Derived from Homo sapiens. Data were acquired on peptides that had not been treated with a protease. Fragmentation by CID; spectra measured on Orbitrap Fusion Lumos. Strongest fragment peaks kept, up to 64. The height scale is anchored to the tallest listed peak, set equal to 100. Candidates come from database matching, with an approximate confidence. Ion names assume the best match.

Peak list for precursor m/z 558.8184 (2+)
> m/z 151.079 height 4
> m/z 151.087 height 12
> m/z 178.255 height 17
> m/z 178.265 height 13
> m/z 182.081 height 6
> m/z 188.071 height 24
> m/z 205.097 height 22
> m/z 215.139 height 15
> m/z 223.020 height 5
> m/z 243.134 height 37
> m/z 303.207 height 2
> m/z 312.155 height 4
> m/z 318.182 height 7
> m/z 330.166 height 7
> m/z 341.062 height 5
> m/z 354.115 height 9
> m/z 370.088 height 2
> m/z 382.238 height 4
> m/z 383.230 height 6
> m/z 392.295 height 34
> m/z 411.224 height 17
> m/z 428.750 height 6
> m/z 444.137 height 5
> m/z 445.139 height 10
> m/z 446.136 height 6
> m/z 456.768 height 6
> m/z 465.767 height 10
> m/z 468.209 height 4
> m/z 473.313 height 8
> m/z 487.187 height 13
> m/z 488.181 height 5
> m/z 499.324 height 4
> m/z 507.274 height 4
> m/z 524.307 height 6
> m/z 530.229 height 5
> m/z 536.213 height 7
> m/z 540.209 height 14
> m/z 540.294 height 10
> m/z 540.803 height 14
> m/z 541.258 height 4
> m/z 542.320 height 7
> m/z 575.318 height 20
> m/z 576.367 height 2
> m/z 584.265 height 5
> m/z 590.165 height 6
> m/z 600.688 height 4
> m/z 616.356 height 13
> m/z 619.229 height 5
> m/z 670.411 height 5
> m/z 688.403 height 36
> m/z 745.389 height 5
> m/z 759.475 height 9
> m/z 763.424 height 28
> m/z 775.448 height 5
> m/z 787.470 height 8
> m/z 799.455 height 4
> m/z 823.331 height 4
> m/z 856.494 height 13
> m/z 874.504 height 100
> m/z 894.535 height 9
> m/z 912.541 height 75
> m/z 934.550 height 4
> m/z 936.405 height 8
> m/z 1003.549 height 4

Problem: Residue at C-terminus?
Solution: Tryptophan, written W.

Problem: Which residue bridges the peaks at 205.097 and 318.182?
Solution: The gap amounts to 113.085; the matching residue is leucine or isoleucine (L/I) at residue mass 113.084.

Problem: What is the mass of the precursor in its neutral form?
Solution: In daltons, 1115.622, from (m/z − 1.00728) × 2.

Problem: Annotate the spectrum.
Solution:
m/z 205.097: y1 +W
m/z 318.182: y2 +L
m/z 575.318: y4 +KE
m/z 688.403: y5 +I
m/z 787.470: y6 +V
m/z 874.504: y7 +S
m/z 1003.549: y8 +E
m/z 243.134: b2 +IE
m/z 330.166: b3 +S
m/z 542.320: b5 +VI
m/z 670.411: b6 +K
m/z 799.455: b7 +E
m/z 912.541: b8 +L
m/z 856.494: y7-H2O
m/z 428.750: y7-H2O++
m/z 312.155: b3-H2O
m/z 411.224: b4-H2O
m/z 524.307: b5-H2O
m/z 894.535: b8-H2O
m/z 215.139: a2

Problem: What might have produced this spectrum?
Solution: IESVIKELW (0.99)

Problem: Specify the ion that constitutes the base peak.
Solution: The ion at m/z 874.504 is y7, corresponding to the last 7 residues (SVIKELW), charge 1+.

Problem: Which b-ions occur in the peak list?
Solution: b2, b3, b5, b6, b7 and b8.

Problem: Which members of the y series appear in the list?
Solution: y1, y2, y4, y5, y6, y7 and y8.